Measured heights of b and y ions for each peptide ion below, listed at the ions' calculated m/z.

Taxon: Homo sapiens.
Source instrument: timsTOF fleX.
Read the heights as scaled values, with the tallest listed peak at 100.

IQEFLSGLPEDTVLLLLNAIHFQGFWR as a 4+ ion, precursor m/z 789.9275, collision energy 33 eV
518.261;18 [b4]
565.288;61 [y4]
581.301;65 [y9^2+]
631.345;44 [b5]
638.323;50 [y10^2+]
694.865;54 [y11^2+]
718.377;7 [b6]
751.407;100 [y12^2+]
775.398;41 [b7]
807.949;87 [y13^2+]
840.415;55 [y6]
864.491;53 [y14^2+]
888.483;38 [b8]
914.025;85 [y15^2+]
977.474;68 [y7]
1022.062;49 [y17^2+]
1086.584;48 [y18^2+]
1135.110;7 [y19^2+]
1330.652;63 [b12]

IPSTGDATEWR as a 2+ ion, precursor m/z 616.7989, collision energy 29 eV
361.198;70 [y2]
399.224;88 [b4]
456.245;98 [b5]
490.241;56 [y3]
571.272;14 [b6]
662.326;95 [y5]
777.353;87 [y6]
834.374;55 [y7]
935.422;46 [y8]
1022.454;26 [y9]
1119.506;100 [y10]

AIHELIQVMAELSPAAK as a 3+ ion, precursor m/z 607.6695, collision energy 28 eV
386.240;15 [y4]
403.232;30 [b7^2+]
451.230;12 [b4]
452.766;64 [b8^2+]
459.242;32 [y9^2+]
473.272;23 [y5]
508.776;31 [y10^2+]
518.286;26 [b9^2+]
553.805;30 [b10^2+]
564.314;31 [b5]
586.356;34 [y6]
618.326;4 [b11^2+]
677.398;48 [b6]
715.398;100 [y7]
750.411;46 [y14^2+]
786.436;47 [y8]
802.429;16 [b15^2+]
805.457;35 [b7]
904.525;36 [b8]
917.476;14 [y9]
1016.544;14 [y10]
1035.566;23 [b9]
1106.603;5 [b10]

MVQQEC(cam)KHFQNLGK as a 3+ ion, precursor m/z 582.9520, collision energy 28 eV
231.116;25 [b2]
422.227;52 [y7^2+]
431.261;22 [y4]
486.275;5 [y8^2+]
487.233;28 [b4]
559.320;37 [y5]
630.811;31 [y10^2+]
694.841;68 [y11^2+]
706.388;31 [y6]
715.819;30 [b11^2+]
758.870;53 [y12^2+]
772.361;31 [b12^2+]
776.307;26 [b6]
800.872;57 [b13^2+]
808.404;100 [y13^2+]
843.447;39 [y7]
1041.460;40 [b8]
1260.615;14 [y10]

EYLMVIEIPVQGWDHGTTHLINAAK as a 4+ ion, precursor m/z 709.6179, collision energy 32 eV
406.197;81 [b3]
537.238;76 [b4]
581.820;91 [y11^2+]
629.398;73 [y6]
636.306;28 [b5]
732.373;53 [y13^2+]
749.390;48 [b6]
824.913;72 [y15^2+]
878.433;52 [b7]
922.974;100 [y17^2+]
979.516;95 [y18^2+]
1025.574;39 [y10]
1044.037;48 [y19^2+]
1100.579;43 [y20^2+]
1162.633;23 [y11]

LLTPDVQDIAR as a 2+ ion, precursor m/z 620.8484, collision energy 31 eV
227.175;30 [b2]
246.156;35 [y2]
328.223;38 [b3]
359.240;21 [y3]
474.267;23 [y4]
540.303;24 [b5]
602.326;30 [y5]
701.394;36 [y6]
816.421;36 [y7]
913.474;100 [y8]
1014.521;31 [y9]
1066.578;19 [b10]
1127.605;24 [y10]

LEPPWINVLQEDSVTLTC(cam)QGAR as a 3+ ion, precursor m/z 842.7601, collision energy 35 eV
503.261;61 [y9^2+]
591.267;70 [y5]
692.314;100 [y6]
736.403;22 [b6]
789.383;75 [y14^2+]
805.398;70 [y7]
906.446;97 [y8]
952.481;36 [y17^2+]
1005.515;71 [y9]
1092.547;53 [y10]
1190.657;62 [b10]
1207.574;51 [y11]
1464.675;14 [y13]
1521.758;62 [b13]

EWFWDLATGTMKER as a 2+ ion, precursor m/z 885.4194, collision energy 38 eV
316.129;66 [b2]
463.198;100 [b3]
664.345;89 [y5]
721.366;71 [y6]
764.304;69 [b5]
822.414;79 [y7]
877.388;69 [b6]
893.451;71 [y8]
948.425;36 [b7]
1006.535;50 [y9]
1121.562;64 [y10]
1307.641;40 [y11]

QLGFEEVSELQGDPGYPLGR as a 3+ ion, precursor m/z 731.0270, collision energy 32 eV
242.150;11 [b2]
345.224;12 [y3]
380.211;78 [y7^2+]
437.725;17 [y8^2+]
442.277;33 [y4]
446.240;20 [b4]
466.235;26 [y9^2+]
530.265;14 [y10^2+]
575.282;15 [b5]
586.807;17 [y11^2+]
605.341;18 [y5]
662.362;13 [y6]
704.325;27 [b6]
759.415;100 [y7]
803.393;39 [b7]
873.421;16 [y16^2+]
874.442;50 [y8]
890.425;8 [b8]
931.463;80 [y9]
975.466;15 [y18^2+]
1019.468;48 [b9]
1059.522;27 [y10]
1132.552;28 [b10]
1172.606;7 [y11]
1260.611;15 [b11]
1432.659;6 [b13]
1586.733;2 [b15]

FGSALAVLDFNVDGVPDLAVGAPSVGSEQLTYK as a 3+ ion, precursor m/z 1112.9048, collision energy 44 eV
476.250;70 [b5]
524.308;60 [y4]
547.287;75 [b6]
604.812;100 [y11^2+]
640.330;31 [y12^2+]
646.356;46 [b7]
718.375;49 [y14^2+]
753.894;47 [y15^2+]
759.440;41 [b8]
781.409;41 [y6]
868.441;34 [y7]
874.467;31 [b9]
916.475;83 [y18^2+]
925.463;73 [y8]
1021.535;50 [b10]
1111.563;43 [y10]
1208.616;93 [y11]
1234.647;15 [b12]
1289.637;38 [y25^2+]
1336.674;78 [y13]
1349.674;46 [b13]
1505.763;36 [b15]
1506.780;48 [y15]

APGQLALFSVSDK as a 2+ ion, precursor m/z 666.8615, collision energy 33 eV
262.140;71 [y2]
349.172;58 [y3]
354.177;46 [b4]
467.261;64 [b5]
535.272;55 [y5]
651.382;30 [b7]
682.341;100 [y6]
795.425;69 [y7]
866.462;66 [y8]
885.483;55 [b9]
979.546;48 [y9]
1107.604;42 [y10]
1164.626;42 [y11]
1261.679;22 [y12]

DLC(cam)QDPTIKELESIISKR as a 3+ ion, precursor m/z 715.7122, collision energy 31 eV
352.227;85 [y6^2+]
389.149;67 [b3]
601.859;42 [y10^2+]
616.414;51 [y5]
632.234;56 [b5]
703.446;37 [y6]
708.925;87 [y12^2+]
721.845;100 [b12^2+]
757.451;55 [y13^2+]
814.965;79 [y14^2+]
832.489;24 [y7]
878.994;57 [y15^2+]
943.419;37 [b8]
945.573;32 [y8]
959.009;9 [y16^2+]
1071.514;35 [b9]
1074.615;37 [y9]

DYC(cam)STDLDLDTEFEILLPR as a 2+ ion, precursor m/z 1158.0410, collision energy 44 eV
272.172;63 [y2]
385.256;100 [y3]
439.128;43 [b3]
498.340;65 [y4]
611.424;29 [y5]
740.466;8 [y6]
742.235;53 [b6]
855.319;45 [b7]
887.535;37 [y7]
970.346;44 [b8]
1016.578;17 [y8]
1083.430;40 [b9]
1117.625;52 [y9]
1198.457;20 [b10]
1232.652;73 [y10]
1345.736;20 [y11]
1573.847;9 [y13]

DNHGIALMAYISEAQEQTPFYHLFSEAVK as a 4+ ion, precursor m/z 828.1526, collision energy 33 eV
426.705;30 [b8^2+]
462.224;50 [b9^2+]
533.293;29 [y5]
537.242;17 [b5]
543.755;60 [b10^2+]
600.298;100 [b11^2+]
608.279;15 [b6]
643.814;43 [b12^2+]
669.348;53 [y11^2+]
708.335;29 [b13^2+]
719.872;37 [y12^2+]
721.363;35 [b7]
743.853;43 [b14^2+]
783.901;81 [y13^2+]
793.445;15 [y7]
848.422;56 [y14^2+]
852.403;20 [b8]
912.452;55 [y15^2+]
923.440;34 [b9]
947.970;45 [y16^2+]
986.957;30 [b18^2+]
1012.492;33 [y17^2+]
1056.008;35 [y18^2+]
1086.504;44 [b10]
1112.550;27 [y19^2+]
1194.081;10 [y20^2+]
1199.588;7 [b11]
1229.600;47 [y21^2+]
1295.120;27 [y22^2+]
1337.689;27 [y11]